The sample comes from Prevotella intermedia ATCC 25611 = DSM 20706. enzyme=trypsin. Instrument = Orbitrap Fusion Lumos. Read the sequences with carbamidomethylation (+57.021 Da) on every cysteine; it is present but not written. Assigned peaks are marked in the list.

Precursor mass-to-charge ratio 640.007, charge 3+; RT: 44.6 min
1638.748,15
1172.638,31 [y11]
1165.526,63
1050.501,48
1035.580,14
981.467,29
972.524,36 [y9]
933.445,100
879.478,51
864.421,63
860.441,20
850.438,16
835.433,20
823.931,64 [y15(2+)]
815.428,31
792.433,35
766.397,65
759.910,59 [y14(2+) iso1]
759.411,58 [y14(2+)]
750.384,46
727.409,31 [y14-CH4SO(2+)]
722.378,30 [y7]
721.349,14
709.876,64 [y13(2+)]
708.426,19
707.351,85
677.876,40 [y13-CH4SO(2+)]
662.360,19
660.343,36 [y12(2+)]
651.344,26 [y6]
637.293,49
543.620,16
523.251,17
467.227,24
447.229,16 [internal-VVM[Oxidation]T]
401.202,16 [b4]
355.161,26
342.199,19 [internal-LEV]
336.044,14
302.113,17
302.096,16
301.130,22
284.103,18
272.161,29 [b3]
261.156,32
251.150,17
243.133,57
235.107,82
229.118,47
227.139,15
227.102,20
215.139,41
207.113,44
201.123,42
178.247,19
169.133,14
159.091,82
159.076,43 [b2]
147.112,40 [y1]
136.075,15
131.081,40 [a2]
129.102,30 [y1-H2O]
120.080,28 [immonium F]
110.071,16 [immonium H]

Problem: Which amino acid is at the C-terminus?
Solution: Residue: lysine (K).

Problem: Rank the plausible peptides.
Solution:
1) SALEVVM[Oxidation]TVLHAGGKFDK (prob. 0.99)
Probable co-eluting peptide: IDWNINDFNK (2+), giving 229.118 (b2), 261.156 (y2), 523.251 (y4), 637.293 (y5), 864.421 (y7), 1050.501 (y8), 1165.526 (y9)